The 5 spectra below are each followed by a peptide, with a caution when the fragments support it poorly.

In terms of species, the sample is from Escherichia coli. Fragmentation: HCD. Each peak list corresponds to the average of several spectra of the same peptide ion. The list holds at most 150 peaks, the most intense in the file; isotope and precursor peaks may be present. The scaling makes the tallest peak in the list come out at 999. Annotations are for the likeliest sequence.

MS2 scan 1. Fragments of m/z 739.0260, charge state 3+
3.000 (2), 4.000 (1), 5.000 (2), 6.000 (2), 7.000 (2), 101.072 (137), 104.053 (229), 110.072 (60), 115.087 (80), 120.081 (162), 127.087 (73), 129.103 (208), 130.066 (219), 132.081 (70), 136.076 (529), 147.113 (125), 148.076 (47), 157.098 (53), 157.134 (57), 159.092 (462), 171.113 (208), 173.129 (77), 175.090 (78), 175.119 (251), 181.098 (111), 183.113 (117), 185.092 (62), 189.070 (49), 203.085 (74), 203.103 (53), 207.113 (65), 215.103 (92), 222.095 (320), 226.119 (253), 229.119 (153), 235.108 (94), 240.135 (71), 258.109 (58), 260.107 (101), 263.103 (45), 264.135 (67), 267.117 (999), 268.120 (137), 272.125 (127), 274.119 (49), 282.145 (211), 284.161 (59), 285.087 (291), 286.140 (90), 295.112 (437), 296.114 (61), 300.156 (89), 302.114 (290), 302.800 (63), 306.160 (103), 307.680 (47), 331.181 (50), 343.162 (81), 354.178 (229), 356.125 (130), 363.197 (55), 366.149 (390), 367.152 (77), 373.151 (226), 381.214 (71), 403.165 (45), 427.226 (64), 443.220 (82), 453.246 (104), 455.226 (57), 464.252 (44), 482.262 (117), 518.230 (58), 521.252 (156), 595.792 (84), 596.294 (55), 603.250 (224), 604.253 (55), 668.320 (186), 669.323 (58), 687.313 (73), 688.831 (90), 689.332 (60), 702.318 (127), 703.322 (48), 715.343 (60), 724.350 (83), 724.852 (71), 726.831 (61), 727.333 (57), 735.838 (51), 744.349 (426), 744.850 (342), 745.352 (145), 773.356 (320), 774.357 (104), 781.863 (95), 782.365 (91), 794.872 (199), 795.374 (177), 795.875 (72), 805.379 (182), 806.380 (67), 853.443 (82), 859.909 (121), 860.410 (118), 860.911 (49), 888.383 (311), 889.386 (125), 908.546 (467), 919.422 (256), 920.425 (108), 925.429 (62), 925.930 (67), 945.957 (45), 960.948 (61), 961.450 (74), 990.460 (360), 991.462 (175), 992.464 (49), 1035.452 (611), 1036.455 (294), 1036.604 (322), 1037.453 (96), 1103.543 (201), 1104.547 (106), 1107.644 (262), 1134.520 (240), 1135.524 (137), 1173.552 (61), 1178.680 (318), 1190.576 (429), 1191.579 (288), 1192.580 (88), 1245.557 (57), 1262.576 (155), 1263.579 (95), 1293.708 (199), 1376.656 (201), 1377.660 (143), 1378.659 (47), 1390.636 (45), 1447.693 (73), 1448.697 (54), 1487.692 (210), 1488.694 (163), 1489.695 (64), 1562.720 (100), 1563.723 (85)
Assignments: y(1)+ at 175.119 | y(2)+ at 306.160 | y(3)+ at 443.220 | y(4)+ at 603.250 | y(5)+ at 702.318 | y(6)+ at 773.356 | y(7)+ at 888.383 | y(8)+ at 1035.452 | y(8)++ at 518.230 | y(9)+ at 1134.520 | y(10)+ at 1262.576 | y(11)+ at 1390.636 | y(12)+ at 1487.692 | y(12)++ at 744.349 | y(13)++ at 794.872 | b(2)+ at 229.119 | y(10)-NH3+ at 1245.557 | y(11)-NH3++ at 687.313 | y(12)-NH3++ at 735.838 | internal PTT-H2O at 282.145 | internal DAV at 286.140 | internal PTT at 300.156 | internal PQQ at 354.178 | internal PQQV at 453.246 | internal TPQQ at 455.226 | internal PQQVFD at 715.343 | imm(Q) at 101.072 | imm(M) at 104.053 | imm(H) at 110.072 | imm(F) at 120.081 | y(4)+ isotope at 604.253 | y(5)+ isotope at 703.322 | y(12)++ isotope at 744.850 | y(12)++ 2nd isotope at 745.352 | y(6)+ isotope at 774.357 | y(13)++ isotope at 795.374 | y(13)++ 2nd isotope at 795.875 | y(7)+ isotope at 889.386 | y(8)+ isotope at 1036.455 | y(8)+ 2nd isotope at 1037.453 | y(9)+ isotope at 1135.524 | y(10)+ isotope at 1263.579 | y(12)+ isotope at 1488.694 | y(12)+ 2nd isotope at 1489.695
Call: LDPTTVTPQQVFDAVC[+57.0215]HMR [0.99]
Explained intensity: 33%
Residues the ladder does not order: L1-D2, P3-V6

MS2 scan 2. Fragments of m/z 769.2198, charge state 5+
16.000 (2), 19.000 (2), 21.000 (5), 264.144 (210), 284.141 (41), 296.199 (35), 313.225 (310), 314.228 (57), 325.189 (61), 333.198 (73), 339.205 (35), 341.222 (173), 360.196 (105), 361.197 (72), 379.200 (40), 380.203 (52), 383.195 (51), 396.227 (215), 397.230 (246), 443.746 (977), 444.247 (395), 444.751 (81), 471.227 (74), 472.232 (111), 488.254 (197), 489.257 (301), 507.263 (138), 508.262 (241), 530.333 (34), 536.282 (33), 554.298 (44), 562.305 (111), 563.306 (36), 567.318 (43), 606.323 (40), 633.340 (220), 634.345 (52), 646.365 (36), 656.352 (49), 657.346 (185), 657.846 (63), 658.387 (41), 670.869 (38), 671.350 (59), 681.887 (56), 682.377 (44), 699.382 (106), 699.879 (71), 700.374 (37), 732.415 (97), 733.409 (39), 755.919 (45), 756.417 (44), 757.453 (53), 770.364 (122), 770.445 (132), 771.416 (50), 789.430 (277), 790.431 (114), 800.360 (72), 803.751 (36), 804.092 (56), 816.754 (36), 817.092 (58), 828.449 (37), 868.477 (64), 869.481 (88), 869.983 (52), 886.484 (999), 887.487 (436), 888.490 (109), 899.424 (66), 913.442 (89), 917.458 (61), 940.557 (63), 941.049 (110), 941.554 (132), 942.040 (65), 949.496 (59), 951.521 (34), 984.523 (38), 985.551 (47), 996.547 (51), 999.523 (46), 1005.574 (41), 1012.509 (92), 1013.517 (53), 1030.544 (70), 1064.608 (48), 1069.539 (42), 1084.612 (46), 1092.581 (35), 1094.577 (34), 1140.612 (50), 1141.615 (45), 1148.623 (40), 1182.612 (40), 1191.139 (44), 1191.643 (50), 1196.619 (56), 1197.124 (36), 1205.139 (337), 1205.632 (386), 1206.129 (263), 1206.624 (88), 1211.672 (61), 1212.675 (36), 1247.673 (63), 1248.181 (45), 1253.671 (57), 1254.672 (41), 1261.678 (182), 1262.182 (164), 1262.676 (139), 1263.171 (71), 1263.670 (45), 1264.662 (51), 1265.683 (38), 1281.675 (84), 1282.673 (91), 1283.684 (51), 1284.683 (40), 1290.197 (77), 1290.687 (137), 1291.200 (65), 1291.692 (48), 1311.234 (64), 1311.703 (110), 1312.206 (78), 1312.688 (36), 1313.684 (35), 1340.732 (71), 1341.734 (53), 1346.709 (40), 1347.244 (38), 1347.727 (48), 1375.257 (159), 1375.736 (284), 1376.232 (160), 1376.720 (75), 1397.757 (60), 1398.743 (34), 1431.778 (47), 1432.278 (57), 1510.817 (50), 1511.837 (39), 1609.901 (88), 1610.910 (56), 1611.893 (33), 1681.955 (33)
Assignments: y(6)+ at 530.333 | y(7)+ at 658.387 | y(8)+ at 757.453 | y(11)+ at 1084.612 | y(18)++ at 940.557 | b(11)++ at 562.305 | b(13)+ at 1281.675 | b(19)++ at 917.458 | b(21)++ at 1030.544 | y(19)-NH3++ at 996.547 | b(13)-NH3+ at 1264.662 | b(15)-H2O+ at 1431.778 | a(13)+ at 1253.671 | y(18)++ isotope at 941.049 | y(18)++ 2nd isotope at 941.554 | y(18)++ 3rd isotope at 942.040 | a(13)+ isotope at 1254.672 | b(13)-NH3+ isotope at 1265.683 | b(13)+ isotope at 1282.673 | b(13)+ 2nd isotope at 1283.684 | b(13)+ 3rd isotope at 1284.683
Call: LGFAIAHALDNSAPAVDGIEPELQSKIDVIVQALAGAK [0.60]

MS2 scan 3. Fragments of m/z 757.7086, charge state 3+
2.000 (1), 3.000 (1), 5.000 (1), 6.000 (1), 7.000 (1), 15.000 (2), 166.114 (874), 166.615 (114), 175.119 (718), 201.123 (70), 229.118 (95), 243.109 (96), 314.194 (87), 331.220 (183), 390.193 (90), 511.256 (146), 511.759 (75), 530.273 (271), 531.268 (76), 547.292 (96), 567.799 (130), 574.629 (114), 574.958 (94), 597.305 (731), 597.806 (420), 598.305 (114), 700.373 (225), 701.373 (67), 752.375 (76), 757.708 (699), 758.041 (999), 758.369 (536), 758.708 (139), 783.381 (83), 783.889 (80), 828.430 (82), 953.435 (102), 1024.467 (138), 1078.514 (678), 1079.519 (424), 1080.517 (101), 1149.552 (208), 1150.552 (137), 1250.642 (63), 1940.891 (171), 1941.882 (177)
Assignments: y(1)+ at 175.119 | y(2)+ at 331.220 | y(2)++ at 166.114 | y(4)+ at 547.292 | y(10)++ at 597.305 | y(14)++ at 783.381 | b(10)+ at 1078.514 | b(11)+ at 1149.552 | b(18)+ at 1940.891 | y(2)-NH3+ at 314.194 | y(4)-NH3+ at 530.273 | y(6)-NH3+ at 700.373 | y(7)-NH3+ at 828.430 | precursor+++ at 757.708 | internal LS at 201.123 | internal NQ at 243.109 | y(2)++ isotope at 166.615 | y(4)-NH3+ isotope at 531.268 | y(10)++ isotope at 597.806 | y(10)++ 2nd isotope at 598.305 | y(6)-NH3+ isotope at 701.373 | precursor+++ isotope at 758.041 | precursor+++ 2nd isotope at 758.369 | precursor+++ 3rd isotope at 758.708 | y(14)++ isotope at 783.889 | b(10)+ isotope at 1079.519 | b(10)+ 2nd isotope at 1080.517 | b(11)+ isotope at 1150.552 | b(18)+ isotope at 1941.882
Call: LGYTDRIGSDAYNQGLSERR [0.90]
Explained intensity: 88%
Organism: Escherichia coli
Residues the ladder does not order: L1-R6, I7-D10, Y12-L16, S17-E18

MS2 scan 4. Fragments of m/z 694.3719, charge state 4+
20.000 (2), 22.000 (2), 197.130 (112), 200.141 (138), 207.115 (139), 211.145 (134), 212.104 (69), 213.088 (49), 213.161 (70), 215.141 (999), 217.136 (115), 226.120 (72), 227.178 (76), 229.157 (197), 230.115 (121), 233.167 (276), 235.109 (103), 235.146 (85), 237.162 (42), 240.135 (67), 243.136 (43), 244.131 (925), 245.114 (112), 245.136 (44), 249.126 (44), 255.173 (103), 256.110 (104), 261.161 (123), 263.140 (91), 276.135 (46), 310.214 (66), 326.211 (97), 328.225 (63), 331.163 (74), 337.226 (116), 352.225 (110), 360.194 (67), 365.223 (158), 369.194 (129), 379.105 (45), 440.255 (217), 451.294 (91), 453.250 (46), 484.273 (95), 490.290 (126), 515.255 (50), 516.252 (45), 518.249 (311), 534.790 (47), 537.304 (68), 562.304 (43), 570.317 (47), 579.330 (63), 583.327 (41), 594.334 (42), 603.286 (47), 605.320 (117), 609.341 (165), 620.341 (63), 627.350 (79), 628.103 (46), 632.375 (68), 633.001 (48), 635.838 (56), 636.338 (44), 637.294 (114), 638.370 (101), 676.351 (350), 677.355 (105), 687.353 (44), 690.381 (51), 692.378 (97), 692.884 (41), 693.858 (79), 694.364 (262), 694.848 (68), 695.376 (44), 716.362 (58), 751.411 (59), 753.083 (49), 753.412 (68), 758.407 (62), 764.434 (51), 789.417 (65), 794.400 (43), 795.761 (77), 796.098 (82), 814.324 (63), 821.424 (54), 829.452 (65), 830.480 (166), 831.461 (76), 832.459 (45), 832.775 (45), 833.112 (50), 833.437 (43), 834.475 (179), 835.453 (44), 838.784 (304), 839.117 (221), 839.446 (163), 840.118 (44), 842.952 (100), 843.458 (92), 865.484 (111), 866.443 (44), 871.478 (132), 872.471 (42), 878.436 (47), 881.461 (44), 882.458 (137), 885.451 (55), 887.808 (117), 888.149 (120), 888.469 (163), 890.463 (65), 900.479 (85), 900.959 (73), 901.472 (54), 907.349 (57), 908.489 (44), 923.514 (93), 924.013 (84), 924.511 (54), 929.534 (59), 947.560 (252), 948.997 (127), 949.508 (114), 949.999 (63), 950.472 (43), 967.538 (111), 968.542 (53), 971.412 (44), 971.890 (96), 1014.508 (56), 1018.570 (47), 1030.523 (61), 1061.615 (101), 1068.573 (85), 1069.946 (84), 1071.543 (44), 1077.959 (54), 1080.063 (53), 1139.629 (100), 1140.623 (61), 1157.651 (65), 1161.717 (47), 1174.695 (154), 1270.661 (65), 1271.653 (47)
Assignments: y(7)+ at 830.480 | y(8)+ at 967.538 | y(8)++ at 484.273 | y(9)+ at 1068.573 | y(9)++ at 534.790 | y(10)+ at 1139.629 | y(10)++ at 570.317 | y(11)+ at 1270.661 | y(11)++ at 635.838 | y(12)++ at 692.378 | y(21)+++ at 795.761 | y(22)+++ at 838.784 | y(23)+++ at 887.808 | b(2)+ at 261.161 | b(18)++ at 1030.523 | b(18)+++ at 687.353 | a(2)+ at 233.167 | y(11)++ isotope at 636.338 | y(12)++ isotope at 692.884 | y(21)+++ isotope at 796.098 | y(22)+++ isotope at 839.117 | y(22)+++ 2nd isotope at 839.446 | y(23)+++ isotope at 888.149 | y(23)+++ 2nd isotope at 888.469 | y(8)+ isotope at 968.542 | y(10)+ isotope at 1140.623 | y(11)+ isotope at 1271.653
Call: LFEEFNRVGVTVLMATHDINLISR [0.90]
Explained intensity: 19%
Organism: Escherichia coli
Residues the ladder does not order: E4-V12, I19-R24

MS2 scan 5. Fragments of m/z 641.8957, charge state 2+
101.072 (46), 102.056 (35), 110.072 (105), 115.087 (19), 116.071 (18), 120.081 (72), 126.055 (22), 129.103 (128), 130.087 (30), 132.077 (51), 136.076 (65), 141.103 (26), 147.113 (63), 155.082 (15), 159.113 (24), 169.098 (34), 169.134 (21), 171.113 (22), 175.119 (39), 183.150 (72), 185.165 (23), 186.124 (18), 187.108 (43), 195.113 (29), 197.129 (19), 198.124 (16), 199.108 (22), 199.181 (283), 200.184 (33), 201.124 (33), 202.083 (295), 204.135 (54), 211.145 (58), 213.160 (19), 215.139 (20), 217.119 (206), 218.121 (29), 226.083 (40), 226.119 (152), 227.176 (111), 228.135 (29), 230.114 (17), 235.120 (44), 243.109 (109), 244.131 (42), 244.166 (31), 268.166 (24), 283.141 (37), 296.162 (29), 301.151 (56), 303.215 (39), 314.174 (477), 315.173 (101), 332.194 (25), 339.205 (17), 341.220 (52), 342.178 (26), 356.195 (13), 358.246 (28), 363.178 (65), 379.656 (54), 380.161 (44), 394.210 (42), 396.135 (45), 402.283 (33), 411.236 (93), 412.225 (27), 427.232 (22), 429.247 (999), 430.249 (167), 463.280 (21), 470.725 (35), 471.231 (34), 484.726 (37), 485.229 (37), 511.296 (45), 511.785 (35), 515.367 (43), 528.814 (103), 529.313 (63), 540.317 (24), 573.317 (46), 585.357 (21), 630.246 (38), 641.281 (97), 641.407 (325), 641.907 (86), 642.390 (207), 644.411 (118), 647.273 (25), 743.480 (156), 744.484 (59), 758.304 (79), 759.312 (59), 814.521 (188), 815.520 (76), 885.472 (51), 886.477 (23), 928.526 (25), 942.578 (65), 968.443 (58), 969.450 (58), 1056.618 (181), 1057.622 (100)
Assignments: y(1)+ at 147.113 | y(2)+ at 303.215 | y(3)+ at 402.283 | y(4)+ at 515.367 | y(5)+ at 644.411 | y(6)+ at 743.480 | y(7)+ at 814.521 | y(8)+ at 942.578 | y(9)+ at 1056.618 | y(9)++ at 528.814 | y(10)++ at 585.357 | b(2)+ at 227.176 | b(3)+ at 341.220 | b(5)+ at 540.317 | y(1)-H2O+ at 129.103 | y(1)-NH3+ at 130.087 | y(8)-NH3++ at 463.280 | a(2)+ at 199.181 | internal INQ at 356.195 | internal INQA at 427.232 | imm(Q) at 101.072 | imm(E) at 102.056 | a(2)+ isotope at 200.184 | y(9)++ isotope at 529.313 | y(6)+ isotope at 744.484 | y(7)+ isotope at 815.520 | y(9)+ isotope at 1057.622
Call: LINQAVEIVRK [0.99]
Explained intensity: 27%
Organism: Escherichia coli
Residues the ladder does not order: none